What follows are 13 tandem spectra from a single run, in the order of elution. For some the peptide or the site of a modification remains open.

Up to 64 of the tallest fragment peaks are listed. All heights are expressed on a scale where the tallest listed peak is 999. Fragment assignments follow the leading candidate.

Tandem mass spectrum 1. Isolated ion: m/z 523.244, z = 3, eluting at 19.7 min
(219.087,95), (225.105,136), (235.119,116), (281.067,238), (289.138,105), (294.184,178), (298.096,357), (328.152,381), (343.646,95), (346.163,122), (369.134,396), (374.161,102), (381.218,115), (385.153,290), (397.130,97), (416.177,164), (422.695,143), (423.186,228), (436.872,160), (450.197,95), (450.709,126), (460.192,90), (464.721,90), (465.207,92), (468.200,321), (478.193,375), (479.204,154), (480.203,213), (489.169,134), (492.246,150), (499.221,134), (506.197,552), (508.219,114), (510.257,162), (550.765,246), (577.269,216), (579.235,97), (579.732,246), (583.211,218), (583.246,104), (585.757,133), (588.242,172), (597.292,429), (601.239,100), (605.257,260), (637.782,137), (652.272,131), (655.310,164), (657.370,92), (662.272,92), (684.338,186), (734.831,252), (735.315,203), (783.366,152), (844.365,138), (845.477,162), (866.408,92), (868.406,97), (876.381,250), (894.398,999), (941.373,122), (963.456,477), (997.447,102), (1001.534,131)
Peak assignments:
- 294.184: y2 +FK
- 381.218: y3 +S
- 510.257: y4 +E
- 597.292: y5 +S
- 783.366: y6 +W
- 866.408: y7 +T[-18.0106]
- 963.456: y8 +P
- 550.765: y9 2+ +H
- 734.831: y12 2+ +C[+57.0215]HA
- 468.200: b4
- 605.257: b5 +H
- 637.782: b11 2+
- 492.246: y4-H2O
- 577.269: y10-H2O 2+
- 450.197: b4-H2O
- 346.163: HAH internal
- 369.134: C[+57.0215]HA internal
- 506.197: C[+57.0215]HAH internal
Ranking: {"VC[+57.0215]HAHPT[-18.0106]WSESFK": "90%"}
Molecular formula: C71H98N20O19S

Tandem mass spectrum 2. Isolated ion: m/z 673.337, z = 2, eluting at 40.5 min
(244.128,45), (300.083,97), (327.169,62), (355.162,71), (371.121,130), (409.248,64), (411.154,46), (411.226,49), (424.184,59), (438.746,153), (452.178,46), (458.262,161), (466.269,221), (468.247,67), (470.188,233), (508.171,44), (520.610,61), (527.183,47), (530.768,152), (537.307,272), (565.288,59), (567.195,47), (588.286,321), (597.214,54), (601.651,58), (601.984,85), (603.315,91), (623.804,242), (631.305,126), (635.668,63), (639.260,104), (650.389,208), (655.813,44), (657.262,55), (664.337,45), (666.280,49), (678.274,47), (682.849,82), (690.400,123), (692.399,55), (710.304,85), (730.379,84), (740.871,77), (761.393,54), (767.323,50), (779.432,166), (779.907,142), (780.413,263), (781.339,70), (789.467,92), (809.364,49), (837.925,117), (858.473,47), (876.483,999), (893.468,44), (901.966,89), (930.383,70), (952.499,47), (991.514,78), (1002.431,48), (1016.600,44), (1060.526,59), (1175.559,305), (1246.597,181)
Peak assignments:
- 409.248: y3 +YVK
- 466.269: y4 +G
- 537.307: y5 +A
- 650.389: y6 +I
- 779.432: y7 +E
- 876.483: y8 +P
- 438.746: y8 2+
- 991.514: y9 +D
- 1060.526: y10 +S[-18.0106]
- 530.768: y10 2+
- 1175.559: y11 +D
- 588.286: y11 2+
- 1246.597: y12 +A
- 623.804: y12 2+
- 355.162: b4
- 470.188: b5 +D
- 809.364: b8 +PEI
- 858.473: y8-H2O
- 452.178: b5-H2O
- 678.274: b7-H2O
- 327.169: a4
- 664.337: precursor-H2O 2+
- 300.083: DS[-18.0106]D internal
- 371.121: ADS[-18.0106]D internal
- 411.154: S[-18.0106]DPE internal
- 411.226: PEIA internal
- 468.247: PEIAG internal
Ranking: {"VADS[-18.0106]DPEIAGYVK": "75%", "VAD[-18.0106]SDPEIAGYVK": "10%"}
Localization is not certain.

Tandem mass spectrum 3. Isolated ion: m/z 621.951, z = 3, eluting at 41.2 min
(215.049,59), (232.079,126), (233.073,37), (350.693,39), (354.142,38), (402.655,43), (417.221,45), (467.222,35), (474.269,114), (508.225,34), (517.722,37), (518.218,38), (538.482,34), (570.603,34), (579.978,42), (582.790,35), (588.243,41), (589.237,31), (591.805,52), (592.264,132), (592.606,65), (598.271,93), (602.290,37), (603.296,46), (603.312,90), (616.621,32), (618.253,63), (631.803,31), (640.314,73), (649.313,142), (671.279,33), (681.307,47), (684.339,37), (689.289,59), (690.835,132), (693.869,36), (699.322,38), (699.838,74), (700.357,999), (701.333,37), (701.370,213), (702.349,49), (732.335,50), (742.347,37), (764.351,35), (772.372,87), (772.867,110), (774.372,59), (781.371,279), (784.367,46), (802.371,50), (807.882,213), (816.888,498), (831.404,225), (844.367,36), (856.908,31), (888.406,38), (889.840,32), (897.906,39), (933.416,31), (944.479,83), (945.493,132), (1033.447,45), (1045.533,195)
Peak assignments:
- 474.269: y4
- 603.312: y5 +E
- 700.357: y6 +P
- 831.404: y7 +M
- 944.479: y8 +L
- 1045.533: y9 +T
- 591.805: y10 2+ +H
- 649.313: y11 2+ +N[+0.9840]
- 699.838: y12 2+ +T
- 781.371: y13 2+ +Y
- 816.888: y14 2+ +A
- 598.271: y15 3+ +C[+57.0215]
- 232.079: b2 +AC[+57.0215]
- 1033.447: b9
- 582.790: y10-H2O 2+
- 640.314: y11-H2O 2+
- 690.835: y12-H2O 2+
- 772.372: y13-H2O 2+
- 772.867: y13-NH3 2+
- 807.882: y14-H2O 2+
- 888.406: y15-NH3 2+
- 508.225: b9-H2O 2+
- 354.142: TN[+0.9840]H internal
- 467.222: N[+0.9840]HTL internal
Ranking: {"AC[+57.0215]AYTN[+0.9840]HTLMPEAVER": "99%"}
Molecular formula: C78H122N22O27S2

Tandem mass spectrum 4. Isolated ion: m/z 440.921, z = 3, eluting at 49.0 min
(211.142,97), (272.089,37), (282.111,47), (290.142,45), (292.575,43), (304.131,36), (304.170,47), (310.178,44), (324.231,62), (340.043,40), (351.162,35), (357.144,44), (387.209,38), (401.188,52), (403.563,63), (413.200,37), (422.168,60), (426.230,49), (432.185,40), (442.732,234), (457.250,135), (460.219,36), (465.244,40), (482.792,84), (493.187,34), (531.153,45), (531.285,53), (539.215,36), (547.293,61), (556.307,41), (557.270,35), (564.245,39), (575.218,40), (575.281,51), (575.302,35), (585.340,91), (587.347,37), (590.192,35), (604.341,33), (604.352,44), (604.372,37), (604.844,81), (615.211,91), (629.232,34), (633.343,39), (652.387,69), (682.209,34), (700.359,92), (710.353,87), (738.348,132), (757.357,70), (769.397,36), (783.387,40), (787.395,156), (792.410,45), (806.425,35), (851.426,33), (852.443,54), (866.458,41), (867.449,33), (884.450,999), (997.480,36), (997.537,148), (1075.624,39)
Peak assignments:
- 310.178: y2 +YK
- 457.250: y3 +F
- 585.340: y4 +K
- 700.359: y5 +D
- 787.395: y6 +S
- 884.450: y7 +P
- 442.732: y7 2+
- 997.537: y8 +I
- 604.341: y10 2+ +PI
- 211.142: b2 +IP
- 324.231: b3 +I
- 769.397: y6-H2O
- 866.458: y7-H2O
- 547.293: y9-NH3 2+
- 575.281: PSDKF internal
- 738.348: PSDKFY internal
Ranking: {"IPIIPSDKFYK": "75%"}

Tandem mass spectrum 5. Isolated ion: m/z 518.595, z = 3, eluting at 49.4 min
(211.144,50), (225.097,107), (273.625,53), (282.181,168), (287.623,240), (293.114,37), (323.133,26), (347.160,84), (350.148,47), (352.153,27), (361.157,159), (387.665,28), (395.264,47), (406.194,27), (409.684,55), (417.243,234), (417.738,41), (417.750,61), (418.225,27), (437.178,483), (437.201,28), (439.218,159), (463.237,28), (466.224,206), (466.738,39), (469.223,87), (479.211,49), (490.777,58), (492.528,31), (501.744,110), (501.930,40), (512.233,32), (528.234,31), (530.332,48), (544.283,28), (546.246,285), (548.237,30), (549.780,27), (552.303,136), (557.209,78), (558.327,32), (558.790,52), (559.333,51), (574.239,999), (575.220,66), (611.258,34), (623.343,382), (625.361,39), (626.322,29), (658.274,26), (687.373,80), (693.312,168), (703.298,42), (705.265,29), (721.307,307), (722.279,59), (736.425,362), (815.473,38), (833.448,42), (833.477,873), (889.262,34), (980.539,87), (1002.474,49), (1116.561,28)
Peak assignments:
- 439.218: y3 +YEK
- 552.303: y4 +L
- 623.343: y5 +A
- 736.425: y6 +L
- 833.477: y7 +P
- 417.243: y7 2+
- 980.539: y8 +F
- 490.777: y8 2+
- 437.178: b4
- 574.239: b5 +H
- 287.623: b5 2+
- 721.307: b6 +F
- 361.157: b6 2+
- 409.684: b7 2+ +P
- 466.224: b8 2+ +L
- 1002.474: b9 +A
- 501.744: b9 2+
- 815.473: y7-H2O
- 225.097: b2-H2O
- 323.133: b3-NH3
- 557.209: b5-NH3
- 703.298: b6-H2O
- 352.153: b6-H2O 2+
- 549.780: b10-NH3 2+
- 546.246: a5
- 693.312: a6
- 211.144: PL internal
- 282.181: PLA internal
- 293.114: YE internal
- 395.264: PLAL internal
- 406.194: LYE internal
- 558.327: PLALY internal
- 687.373: PLALYE internal
Ranking: {"QNPD[-18.0106]HFPLALYEK": "85%"}
Molecular formula: C73H104N18O20

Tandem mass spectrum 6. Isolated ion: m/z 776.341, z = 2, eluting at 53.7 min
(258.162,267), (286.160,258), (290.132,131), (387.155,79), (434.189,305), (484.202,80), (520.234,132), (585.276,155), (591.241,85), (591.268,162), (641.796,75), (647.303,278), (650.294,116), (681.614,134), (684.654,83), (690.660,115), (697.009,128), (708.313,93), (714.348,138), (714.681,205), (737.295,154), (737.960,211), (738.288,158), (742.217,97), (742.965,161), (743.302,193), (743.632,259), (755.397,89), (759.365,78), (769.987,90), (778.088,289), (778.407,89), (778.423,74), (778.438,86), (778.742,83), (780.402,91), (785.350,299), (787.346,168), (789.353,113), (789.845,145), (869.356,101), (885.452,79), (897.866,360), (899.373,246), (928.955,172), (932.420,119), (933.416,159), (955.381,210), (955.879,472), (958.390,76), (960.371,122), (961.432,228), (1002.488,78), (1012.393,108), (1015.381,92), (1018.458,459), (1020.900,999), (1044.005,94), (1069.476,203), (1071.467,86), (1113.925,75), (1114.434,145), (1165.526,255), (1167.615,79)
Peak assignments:
- 434.189: y4
- 647.303: y6 +NV
- 961.432: y8 +WQ
- 1018.458: y9 +G
- 1165.526: y10 +F
- 387.155: b4
- 591.241: b6 +FG
Ranking: {"DAAEFGWQNVDN[+0.9840]GK": "75%"}

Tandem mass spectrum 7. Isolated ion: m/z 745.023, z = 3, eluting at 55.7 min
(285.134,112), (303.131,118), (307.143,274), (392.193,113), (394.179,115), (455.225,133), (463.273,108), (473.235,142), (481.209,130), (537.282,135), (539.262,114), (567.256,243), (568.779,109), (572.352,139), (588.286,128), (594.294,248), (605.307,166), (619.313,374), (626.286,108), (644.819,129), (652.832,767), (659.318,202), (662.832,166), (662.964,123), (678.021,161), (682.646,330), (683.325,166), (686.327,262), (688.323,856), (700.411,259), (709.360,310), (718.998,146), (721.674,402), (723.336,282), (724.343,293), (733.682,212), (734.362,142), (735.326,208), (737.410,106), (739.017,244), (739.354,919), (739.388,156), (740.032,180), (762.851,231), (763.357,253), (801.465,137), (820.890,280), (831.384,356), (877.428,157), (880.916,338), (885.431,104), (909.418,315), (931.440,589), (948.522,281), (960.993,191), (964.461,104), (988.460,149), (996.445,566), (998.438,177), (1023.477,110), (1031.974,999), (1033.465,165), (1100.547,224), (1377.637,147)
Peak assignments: none
Ranking: unassigned

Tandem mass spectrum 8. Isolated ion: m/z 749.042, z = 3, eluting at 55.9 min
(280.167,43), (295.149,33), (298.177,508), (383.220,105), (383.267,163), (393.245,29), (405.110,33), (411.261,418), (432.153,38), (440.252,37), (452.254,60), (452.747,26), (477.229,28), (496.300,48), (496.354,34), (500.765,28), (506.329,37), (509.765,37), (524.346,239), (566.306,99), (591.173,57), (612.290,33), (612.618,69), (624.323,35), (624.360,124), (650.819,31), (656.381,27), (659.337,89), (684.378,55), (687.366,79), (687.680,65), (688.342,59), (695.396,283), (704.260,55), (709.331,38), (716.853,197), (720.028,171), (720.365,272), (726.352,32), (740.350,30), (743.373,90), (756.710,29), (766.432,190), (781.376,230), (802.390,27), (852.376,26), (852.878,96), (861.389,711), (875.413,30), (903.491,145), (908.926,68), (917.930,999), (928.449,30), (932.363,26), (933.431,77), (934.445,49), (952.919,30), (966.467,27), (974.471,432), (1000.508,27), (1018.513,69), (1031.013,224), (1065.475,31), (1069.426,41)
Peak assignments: none
Ranking: no reliable match

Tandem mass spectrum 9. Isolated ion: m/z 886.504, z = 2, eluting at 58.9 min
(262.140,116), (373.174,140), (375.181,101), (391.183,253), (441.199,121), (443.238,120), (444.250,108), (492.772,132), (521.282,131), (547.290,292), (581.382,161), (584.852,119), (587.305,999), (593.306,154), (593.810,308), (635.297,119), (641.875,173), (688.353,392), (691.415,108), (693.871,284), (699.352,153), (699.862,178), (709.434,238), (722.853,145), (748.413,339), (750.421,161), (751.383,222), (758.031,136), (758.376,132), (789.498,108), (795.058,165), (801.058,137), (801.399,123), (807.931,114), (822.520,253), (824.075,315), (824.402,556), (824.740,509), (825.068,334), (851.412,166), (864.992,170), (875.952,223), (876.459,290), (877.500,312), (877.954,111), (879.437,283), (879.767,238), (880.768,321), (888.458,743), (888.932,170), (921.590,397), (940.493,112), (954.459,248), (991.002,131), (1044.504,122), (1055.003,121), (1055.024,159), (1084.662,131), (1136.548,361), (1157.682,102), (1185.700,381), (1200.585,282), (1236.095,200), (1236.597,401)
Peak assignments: none
Ranking: no reliable match

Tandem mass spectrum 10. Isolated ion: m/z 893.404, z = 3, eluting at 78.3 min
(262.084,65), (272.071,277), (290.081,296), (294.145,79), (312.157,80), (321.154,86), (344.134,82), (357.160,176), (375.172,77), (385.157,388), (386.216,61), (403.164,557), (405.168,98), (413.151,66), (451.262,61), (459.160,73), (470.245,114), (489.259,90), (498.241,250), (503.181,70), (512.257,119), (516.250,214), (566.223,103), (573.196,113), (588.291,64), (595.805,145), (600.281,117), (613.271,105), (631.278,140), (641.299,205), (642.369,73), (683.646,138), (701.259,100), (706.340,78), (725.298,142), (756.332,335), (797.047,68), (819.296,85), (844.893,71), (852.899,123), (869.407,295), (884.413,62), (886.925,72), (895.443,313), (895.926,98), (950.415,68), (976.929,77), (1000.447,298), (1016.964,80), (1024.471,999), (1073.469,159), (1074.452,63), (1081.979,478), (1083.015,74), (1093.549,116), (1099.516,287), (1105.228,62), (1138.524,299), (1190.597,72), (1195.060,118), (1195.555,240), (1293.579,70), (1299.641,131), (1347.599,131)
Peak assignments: none
Ranking: no reliable match

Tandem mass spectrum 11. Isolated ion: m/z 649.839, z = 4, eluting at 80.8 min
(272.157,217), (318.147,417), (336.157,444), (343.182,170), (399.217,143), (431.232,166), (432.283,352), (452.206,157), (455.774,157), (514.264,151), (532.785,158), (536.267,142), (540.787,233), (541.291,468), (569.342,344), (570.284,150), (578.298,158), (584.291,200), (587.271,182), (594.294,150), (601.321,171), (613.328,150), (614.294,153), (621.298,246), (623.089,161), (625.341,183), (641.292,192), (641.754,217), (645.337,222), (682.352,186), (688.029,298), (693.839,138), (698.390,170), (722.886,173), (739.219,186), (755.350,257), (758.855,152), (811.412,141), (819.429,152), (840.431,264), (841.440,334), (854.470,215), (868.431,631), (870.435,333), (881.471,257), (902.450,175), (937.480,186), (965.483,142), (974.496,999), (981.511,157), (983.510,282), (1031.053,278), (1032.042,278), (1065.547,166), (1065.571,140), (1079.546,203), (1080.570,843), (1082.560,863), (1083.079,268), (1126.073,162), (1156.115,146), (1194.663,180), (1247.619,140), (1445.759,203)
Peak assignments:
- 432.283: y4
- 569.342: y5 +H
- 698.390: y6 +E
- 854.470: y8 +GV
- 983.510: y9 +E
- 1080.570: y10 +P
- 540.787: y10 2+
- 722.886: y13 2+ +HNI
- 881.471: y16 2+ +GFI
- 981.511: y18 2+ +GE[+14.0157]
- 1031.053: y19 2+ +V
- 536.267: b5
- 645.337: b12 2+
- 693.839: b13-NH3 2+
- 318.147: SFT-H2O internal
- 336.157: SFT internal
Ranking: {"TVSFTVGE[+14.0157]GFIHNIPEGVEHAITK": "35%"}

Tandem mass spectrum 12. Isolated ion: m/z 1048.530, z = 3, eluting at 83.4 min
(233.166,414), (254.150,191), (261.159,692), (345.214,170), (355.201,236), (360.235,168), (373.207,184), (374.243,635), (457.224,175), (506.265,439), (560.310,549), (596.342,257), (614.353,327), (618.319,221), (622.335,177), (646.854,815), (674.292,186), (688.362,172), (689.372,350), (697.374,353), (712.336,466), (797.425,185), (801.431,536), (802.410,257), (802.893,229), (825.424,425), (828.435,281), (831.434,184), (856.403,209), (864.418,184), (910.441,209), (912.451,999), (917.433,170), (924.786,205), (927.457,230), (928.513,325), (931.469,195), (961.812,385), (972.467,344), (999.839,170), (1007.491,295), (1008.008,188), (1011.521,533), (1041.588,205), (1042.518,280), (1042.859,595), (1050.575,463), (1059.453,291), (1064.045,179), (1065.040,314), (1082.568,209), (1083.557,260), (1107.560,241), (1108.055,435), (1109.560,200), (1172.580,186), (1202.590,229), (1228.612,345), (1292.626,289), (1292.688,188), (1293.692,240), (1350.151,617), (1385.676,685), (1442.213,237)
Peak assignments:
- 712.336: y6
- 825.424: y7 +L
- 912.451: y8 +S
- 1011.521: y9 +V
- 506.265: y9 2+
- 1082.568: y10 +A
- 1292.688: y12 +PL
- 646.854: y12 2+
- 697.374: y13 2+ +T
- 1007.491: y19 2+
- 1064.045: y20 2+ +L
- 1107.560: y21 2+ +S
- 1228.612: y23 2+ +NQ
- 1292.626: y25 2+ +GA
- 1350.151: y26 2+ +N[+0.9840]
- 1385.676: y27 2+ +A
- 1442.213: y28 2+ +L
- 961.812: y28 3+
- 261.159: b2 +FL
- 374.243: b3 +L
- 560.310: b5 +AN[+0.9840]
- 688.362: b7 +GA
- 802.410: b8 +N
- 233.166: a2
- 1042.518: precursor-H2O 3+
- 1042.859: precursor-NH3 3+
- 373.207: SLAT internal
- 1108.055: y21 2+ 13C
- 1293.692: y12 13C
Ranking: {"FLLAN[+0.9840]GANQSLATEDGFTPLAVSLQQGHDK": "99%"}
Molecular formula: C138H215N37O47

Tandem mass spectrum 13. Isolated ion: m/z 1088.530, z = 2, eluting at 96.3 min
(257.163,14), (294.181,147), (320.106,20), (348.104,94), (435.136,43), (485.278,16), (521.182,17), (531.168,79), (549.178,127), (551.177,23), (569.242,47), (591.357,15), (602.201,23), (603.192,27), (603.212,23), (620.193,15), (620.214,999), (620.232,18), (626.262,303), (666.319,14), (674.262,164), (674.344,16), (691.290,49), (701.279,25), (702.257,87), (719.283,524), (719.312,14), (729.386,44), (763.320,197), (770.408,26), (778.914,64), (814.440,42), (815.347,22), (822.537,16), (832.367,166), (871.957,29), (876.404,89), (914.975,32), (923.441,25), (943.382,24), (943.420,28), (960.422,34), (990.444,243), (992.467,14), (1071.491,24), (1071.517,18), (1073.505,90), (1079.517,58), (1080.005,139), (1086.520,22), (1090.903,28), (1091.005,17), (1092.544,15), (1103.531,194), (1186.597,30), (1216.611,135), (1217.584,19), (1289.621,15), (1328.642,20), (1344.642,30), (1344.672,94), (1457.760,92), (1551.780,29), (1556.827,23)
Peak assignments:
- 294.181: y2 +FK
- 569.242: y4 +C[+57.0215]D
- 626.262: y5 +G
- 763.320: y6 +H
- 876.404: y7 +L
- 990.444: y8 +N
- 1103.531: y9 +L
- 1216.611: y10 +I
- 1344.672: y11 +Q
- 1457.760: y12 +L
- 729.386: y12 2+
- 1556.827: y13 +V
- 778.914: y13 2+
- 814.440: y14 2+ +A
- 914.975: y16 2+ +SN
- 348.104: b3 +C[+39.9949]GF
- 435.136: b4 +S
- 549.178: b5 +N
- 620.214: b6 +A
- 719.283: b7 +V
- 832.367: b8 +L
- 960.422: b9 +Q
- 1073.505: b10 +I
- 1186.597: b11 +L
- 770.408: y13-NH3 2+
- 531.168: b5-H2O
- 602.201: b6-H2O
- 603.192: b6-NH3
- 701.279: b7-H2O
- 702.257: b7-NH3
- 815.347: b8-NH3
- 320.106: a3
- 521.182: a5
- 691.290: a7
- 1079.517: precursor-H2O 2+
- 1080.005: precursor-NH3 2+
Ranking: {"C[+39.9949]GFSNAVLQILNLHGC[+57.0215]DFK": "70%"}

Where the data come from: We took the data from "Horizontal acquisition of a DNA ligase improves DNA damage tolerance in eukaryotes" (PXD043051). In terms of species, the sample is from Adineta vaga. Soluble protein extraction by Dounce lysis, dialysis, FASP tryptic digestion, nanoUHPLC (C18 25 cm) on timsTOF Pro (Bruker) nanoLC-MS/MS. Sample conditions: material: whole animal soluble protein extract. Cleaved with trypsin. The mass spectrometer used for acquisition was timsTOF Pro.